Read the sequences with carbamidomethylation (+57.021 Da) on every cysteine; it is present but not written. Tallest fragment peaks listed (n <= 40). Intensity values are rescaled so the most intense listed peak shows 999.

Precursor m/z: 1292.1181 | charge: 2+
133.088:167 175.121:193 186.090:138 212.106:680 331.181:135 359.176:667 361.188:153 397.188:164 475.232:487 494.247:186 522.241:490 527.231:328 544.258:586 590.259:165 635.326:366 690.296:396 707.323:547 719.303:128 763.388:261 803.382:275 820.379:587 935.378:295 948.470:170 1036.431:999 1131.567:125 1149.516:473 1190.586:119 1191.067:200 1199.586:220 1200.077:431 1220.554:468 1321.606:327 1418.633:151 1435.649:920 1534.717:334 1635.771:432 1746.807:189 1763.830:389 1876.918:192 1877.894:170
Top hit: ANPNFYIQTVNTAITDTEDNGER [99%]
Modified residues: none; Chemical formula: C109H167N31O42; Monoisotopic mass: 2582.1885 Da; Matched intensity: 87%; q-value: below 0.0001; Order taken from the database: A1-N2, P3-N4, D16-T17, G21-E22
Assignments:
y(9)	1036.431
y(13)	1435.649
internal NP	212.106
internal PNF	359.176
b(5)	544.258
b(6)	707.323
internal PNFY	522.241
y(4)	475.232
y(10)	1149.516
y(11)	1220.554
y(15)	1635.771
b(6)-NH3	690.296
y(16)	1763.830
internal PNFYI	635.326
y(14)	1534.717
b(5)-NH3	527.231
y(12)	1321.606
y(8)	935.378
b(7)-NH3	803.382
internal PNFYIQ	763.388
y(21)++	1199.586
y(21)-NH3++	1191.067
y(1)	175.121
y(17)	1876.918
y(16)-NH3	1746.807
b(8)	948.470
y(5)	590.259
b(4)	397.188
y(3)	361.188
y(13)-NH3	1418.633
b(2)	186.090
y(6)	719.303
b(10)-NH3	1131.567

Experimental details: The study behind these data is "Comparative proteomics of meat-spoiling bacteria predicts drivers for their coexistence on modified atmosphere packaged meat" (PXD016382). The sample: material: bacterial cells; medium: meat simulation medium; time: exponential growth phase. Proteolytic enzyme: trypsin. Spectra were acquired by HCD fragmentation; the instrument was Q Exactive HF-X.